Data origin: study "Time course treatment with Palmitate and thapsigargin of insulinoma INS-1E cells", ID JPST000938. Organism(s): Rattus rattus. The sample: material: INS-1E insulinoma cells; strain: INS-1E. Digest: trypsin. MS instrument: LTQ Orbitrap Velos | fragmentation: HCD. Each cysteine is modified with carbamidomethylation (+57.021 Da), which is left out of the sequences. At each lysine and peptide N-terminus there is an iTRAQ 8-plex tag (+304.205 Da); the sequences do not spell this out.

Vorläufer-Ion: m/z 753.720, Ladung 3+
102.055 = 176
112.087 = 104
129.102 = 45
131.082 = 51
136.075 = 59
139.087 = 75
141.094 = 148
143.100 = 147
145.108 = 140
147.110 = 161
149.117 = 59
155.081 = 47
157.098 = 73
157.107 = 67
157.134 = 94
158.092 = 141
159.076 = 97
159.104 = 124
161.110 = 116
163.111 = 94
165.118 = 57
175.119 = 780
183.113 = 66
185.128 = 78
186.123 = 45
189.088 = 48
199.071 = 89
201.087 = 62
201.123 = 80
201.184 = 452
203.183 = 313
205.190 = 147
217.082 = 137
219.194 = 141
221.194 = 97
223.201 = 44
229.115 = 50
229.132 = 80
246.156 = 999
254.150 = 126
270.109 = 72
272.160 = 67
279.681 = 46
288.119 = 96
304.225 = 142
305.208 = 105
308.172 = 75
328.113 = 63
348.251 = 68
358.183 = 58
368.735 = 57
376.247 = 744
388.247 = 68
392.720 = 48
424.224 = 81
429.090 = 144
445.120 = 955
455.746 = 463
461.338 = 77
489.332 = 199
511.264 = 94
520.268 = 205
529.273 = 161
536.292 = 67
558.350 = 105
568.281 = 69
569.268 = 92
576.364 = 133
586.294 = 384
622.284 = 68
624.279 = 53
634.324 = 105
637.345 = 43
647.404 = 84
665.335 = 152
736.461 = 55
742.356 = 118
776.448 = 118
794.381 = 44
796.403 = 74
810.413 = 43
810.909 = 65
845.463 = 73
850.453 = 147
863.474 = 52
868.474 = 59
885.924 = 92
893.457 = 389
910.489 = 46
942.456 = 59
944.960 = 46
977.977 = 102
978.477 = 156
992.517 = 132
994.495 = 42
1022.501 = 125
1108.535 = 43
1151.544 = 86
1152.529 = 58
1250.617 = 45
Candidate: ALSAESEVEEPARGPGEAR
Assignment confidence: 99%
Modifications: only the fixed ones
Elemental formula: C87[13C]7H155N28[15N]O35
Calculated mass: 2258.1446 Da
Cleavages seen: 13 of 18
Precursor neutral mass: 2258.138 Da
Annotation: 102.055 immonium E, 112.087 immonium R-NH3, 131.082 SA-CO internal, 155.081 GP internal, 157.107 y1-H2O+, 158.092 y1-NH3+, 159.076 SA internal, 175.119 y1+, 183.113 LS-H2O internal, 189.088 ES-CO internal, 199.071 ES-H2O internal, 201.087 AE internal, 201.123 LS internal, 217.082 ES internal, 229.115 EV internal, 229.132 y2-NH3+, 246.156 y2+, 254.150 LSA-H2O internal, 270.109 SAE-H2O internal, 272.160 LSA internal, 288.119 SAE internal, 305.208 cleaved tag, 348.251 a1+, 376.247 b1+, 455.746 y9++, 461.338 a2+, 489.332 b2+, 511.264 y5-H2O+, 520.268 y10++, 529.273 y5+, 536.292 PARGPG internal, 558.350 b3-H2O+, 568.281 y6-H2O+, 569.268 y6-NH3+, 576.364 b3+, 586.294 y6+, 634.324 y12++, 647.404 b4+, 742.356 y14++, 776.448 b5+, 796.403 y8-NH3+, 845.463 b6-H2O+, 863.474 b6+, 885.924 y17++, 893.457 y9-NH3+, 910.489 y9+, 942.456 y18++, 992.517 b7+, 1022.501 y10-NH3+, 1151.544 y11-NH3+, 1152.529 y11-NH3+ 13C, 1250.617 y12-NH3+